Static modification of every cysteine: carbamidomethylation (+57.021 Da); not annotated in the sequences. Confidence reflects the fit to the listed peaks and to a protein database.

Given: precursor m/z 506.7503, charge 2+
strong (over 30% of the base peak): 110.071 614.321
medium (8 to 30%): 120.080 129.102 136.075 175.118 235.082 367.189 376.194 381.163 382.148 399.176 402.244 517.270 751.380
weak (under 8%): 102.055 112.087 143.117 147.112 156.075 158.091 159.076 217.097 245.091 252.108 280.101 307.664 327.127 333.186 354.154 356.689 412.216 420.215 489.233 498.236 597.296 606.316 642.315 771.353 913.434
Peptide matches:
* FNHPDNIR	high
Mods: none
Chemical formula: C44H65N15O13
Order not fixed by the main ion series: F1-N2, N6-I7
Matched peaks: 110.071: immonium H | 112.087: immonium R-17 | 120.080: immonium F | 158.091: y1-17 | 175.118: y1 | 245.091: b2-17 | 252.108: NH internal | 307.664: y5^2 | 327.127: PDN internal | 367.189: y6-18^2 | 376.194: y6^2 | 381.163: b3-18 | 382.148: b3-17 | 399.176: b3 | 402.244: y3 | 498.236: prec-17^2 | 517.270: y4 | 597.296: y5-17 | 614.321: y5 | 751.380: y6

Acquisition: Proteolysis: trypsin. Peptides were fragmented with HCD and the spectra were recorded on Q Exactive.